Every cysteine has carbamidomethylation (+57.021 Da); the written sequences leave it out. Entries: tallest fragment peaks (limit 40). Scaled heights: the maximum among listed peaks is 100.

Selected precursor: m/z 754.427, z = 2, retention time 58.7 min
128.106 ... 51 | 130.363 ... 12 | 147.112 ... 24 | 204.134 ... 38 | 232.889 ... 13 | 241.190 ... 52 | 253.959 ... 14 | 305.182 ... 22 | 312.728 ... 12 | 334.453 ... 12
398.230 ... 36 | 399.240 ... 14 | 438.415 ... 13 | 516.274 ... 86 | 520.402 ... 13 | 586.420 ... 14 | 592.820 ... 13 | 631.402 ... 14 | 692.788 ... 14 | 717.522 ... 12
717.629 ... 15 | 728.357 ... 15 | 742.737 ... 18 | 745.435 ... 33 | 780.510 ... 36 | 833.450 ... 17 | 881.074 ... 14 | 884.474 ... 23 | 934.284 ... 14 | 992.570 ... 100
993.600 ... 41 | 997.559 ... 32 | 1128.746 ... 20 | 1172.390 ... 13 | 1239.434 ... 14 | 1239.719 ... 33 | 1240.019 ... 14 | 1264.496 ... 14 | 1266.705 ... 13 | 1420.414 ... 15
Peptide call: (+42.01)-ILELLRPDPNTGK
Confidence: 0.99
Also possible: -
Modifications: acetylation on the N-terminus
Molecular formula: C67H114N18O21
Calculated mass: 1506.8406 Da
Backbone bonds with an ion: 8 of 12
Protein: Splicing factor 3B subunit 3 (SF3B3, Q15393)
Position in protein: 37-49
Measured neutral mass: 1506.839 Da
Fragment annotation:
| m/z | ion |
|---|---|
| 147.112 | y1 |
| 204.134 | y2 |
| 305.182 | y3 |
| 516.274 | y5 |
| 728.357 | y7 |
| 884.474 | y8 |
| 997.559 | y9 |
| 398.230 | b3 |
| 780.510 | b6 |
| 992.570 | b8 |
| 128.106 | a1 |
| 241.190 | a2 |
| 745.435 | parent-H2O²⁺ |

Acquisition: Taxonomy: Homo sapiens. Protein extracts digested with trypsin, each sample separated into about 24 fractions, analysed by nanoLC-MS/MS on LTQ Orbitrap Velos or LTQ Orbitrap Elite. Digested with trypsin. Fragmentation method: HCD.